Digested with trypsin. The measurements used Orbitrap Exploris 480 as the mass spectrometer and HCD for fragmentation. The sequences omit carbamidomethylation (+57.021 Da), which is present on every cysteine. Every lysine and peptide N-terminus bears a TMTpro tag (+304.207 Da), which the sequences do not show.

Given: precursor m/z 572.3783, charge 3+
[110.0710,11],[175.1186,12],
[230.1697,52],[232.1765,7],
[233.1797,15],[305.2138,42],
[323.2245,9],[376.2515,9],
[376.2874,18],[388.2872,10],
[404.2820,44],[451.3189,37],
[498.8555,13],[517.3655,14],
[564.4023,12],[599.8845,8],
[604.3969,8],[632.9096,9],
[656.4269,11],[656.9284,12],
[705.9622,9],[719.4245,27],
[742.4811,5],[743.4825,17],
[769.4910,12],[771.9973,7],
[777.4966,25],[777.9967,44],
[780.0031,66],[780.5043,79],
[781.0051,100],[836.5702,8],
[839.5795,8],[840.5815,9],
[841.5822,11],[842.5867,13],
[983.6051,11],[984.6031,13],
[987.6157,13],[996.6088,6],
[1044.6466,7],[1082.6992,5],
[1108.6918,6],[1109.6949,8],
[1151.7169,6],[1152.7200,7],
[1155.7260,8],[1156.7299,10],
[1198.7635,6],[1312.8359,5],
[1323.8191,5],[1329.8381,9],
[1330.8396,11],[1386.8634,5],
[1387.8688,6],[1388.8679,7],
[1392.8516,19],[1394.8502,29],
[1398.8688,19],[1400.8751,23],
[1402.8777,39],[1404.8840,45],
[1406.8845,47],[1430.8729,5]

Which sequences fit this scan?
VLSDKLK
Estimated probability: 99%

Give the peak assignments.
404.2820 -> b1; 305.2138 -> whole tag; 451.3189 -> y1; 719.4245 -> b4; 376.2874 -> a1; 517.3655 -> b2; 498.8555 -> y3 2+; 656.9284 -> y6 2+ isotope; 564.4023 -> y2; 656.4269 -> y6 2+; 632.9096 -> b6 2+; 604.3969 -> b3; 599.8845 -> y5 2+; 1152.7200 -> b5 isotope; 1151.7169 -> b5; 1198.7635 -> y5

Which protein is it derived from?
Tropomyosin alpha-1 chain (TPM1, P09493), residues 227 to 233.